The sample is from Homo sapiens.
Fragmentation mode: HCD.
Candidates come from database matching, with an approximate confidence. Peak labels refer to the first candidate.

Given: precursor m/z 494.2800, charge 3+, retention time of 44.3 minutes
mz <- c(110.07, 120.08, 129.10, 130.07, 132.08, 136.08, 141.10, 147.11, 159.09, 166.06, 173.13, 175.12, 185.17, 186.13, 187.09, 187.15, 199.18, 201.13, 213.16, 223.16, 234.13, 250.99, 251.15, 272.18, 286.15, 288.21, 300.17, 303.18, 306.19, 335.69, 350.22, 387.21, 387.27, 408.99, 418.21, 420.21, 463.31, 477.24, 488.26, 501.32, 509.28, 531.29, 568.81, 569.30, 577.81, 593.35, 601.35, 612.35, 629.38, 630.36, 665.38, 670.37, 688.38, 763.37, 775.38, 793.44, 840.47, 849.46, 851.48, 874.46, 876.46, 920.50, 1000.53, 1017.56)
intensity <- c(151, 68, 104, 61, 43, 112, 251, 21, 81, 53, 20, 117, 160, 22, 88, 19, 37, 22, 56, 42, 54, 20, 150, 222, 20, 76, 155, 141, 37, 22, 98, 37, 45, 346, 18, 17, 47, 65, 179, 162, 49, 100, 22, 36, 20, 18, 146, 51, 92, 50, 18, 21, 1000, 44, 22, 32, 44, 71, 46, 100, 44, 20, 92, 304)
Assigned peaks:
Imm-H: 110.07
Imm-Y: 136.08
y1: 175.12
a2: 185.17
b2: 213.16
y2: 288.21
int(VLH): 350.22
y3: 387.27
b4: 463.31
y4: 501.32
y9(2+): 509.28
y10-NH3(2+): 569.30
y10(2+): 577.81
y5-NH3: 612.35
y5: 629.38
y7: 849.46
b8: 851.48
y8: 920.50
y9-NH3: 1000.53
y9: 1017.56
Peptide call: IVLHPAGYQNVLR as its M+1 isotope - 0.90
Mods: none | Elemental formula: C68H110N20O17 | Matched intensity: 31% | Species: Homo sapiens | Neutral mass: 1479.818 Da (M+1 peak) | Order not fixed by the main ion series: I1-V2, G7-Y8